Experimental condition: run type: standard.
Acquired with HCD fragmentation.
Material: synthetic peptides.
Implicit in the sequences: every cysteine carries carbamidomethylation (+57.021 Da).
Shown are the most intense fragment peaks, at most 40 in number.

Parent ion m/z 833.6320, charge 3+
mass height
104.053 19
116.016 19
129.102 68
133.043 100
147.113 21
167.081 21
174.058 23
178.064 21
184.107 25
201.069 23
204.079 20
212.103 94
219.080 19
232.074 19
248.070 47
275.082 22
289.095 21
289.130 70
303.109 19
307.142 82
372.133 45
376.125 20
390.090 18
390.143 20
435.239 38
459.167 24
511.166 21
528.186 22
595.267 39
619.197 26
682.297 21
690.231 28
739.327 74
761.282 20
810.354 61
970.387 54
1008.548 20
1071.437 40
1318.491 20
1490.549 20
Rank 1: MDPNCSCATGGSCTCTGSCKCK, 90%
Mods: only the fixed ones
Molecular formula: C90H151N31O38S7
Calculated mass: 2497.8881 Da
Error: -5.6 ppm
Intensity explained: 50%
Stretches of unproven order: M1-T16
Identified fragments: 147.113: y1, 307.142: y2, 435.239: y3, 595.267: y4, 682.297: y5, 739.327: y6, 129.102: y1-H2O, 289.130: y2-H2O, 219.080: a2, 372.133: internal PNC, 390.143: internal CATG, 459.167: internal PNCS, 619.197: internal PNCSC, 690.231: internal PNCSCA, 104.053: imm(M), 133.043: imm(C(cam))